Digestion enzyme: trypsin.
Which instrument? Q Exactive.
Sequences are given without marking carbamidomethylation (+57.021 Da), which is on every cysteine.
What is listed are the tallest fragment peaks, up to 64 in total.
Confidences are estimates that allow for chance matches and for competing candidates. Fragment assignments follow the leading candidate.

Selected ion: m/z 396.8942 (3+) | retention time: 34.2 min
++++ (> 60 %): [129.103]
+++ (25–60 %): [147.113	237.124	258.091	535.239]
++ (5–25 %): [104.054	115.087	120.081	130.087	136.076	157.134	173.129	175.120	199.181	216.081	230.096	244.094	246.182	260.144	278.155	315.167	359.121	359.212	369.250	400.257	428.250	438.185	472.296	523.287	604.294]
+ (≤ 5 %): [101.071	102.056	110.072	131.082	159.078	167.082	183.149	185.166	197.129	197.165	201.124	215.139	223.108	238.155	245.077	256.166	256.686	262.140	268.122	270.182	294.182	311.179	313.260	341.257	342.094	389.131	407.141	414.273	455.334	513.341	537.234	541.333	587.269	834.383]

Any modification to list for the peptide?
No reportable modification.

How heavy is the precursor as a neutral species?
Mass (neutral) 1187.661 Da, computed as (m/z − 1.00728) × 3.

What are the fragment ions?
147.113 → y1 +K
246.182 → y2 +V
604.294 → y5 +NED
260.144 → b2 +MK
359.212 → b3 +V
472.296 → b4 +I
129.103 → y1-H2O
130.087 → y1-NH3
587.269 → y5-NH3
341.257 → int KVI
359.121 → int NED
102.056 → imm. E
104.054 → imm. M

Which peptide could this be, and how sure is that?
MKVILNEDVK
Confidence in the match: 0.99
Next best: nothing close

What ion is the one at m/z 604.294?
The signal at m/z 604.294 corresponds to y5, namely the last 5 residues (NEDVK), charge 1+.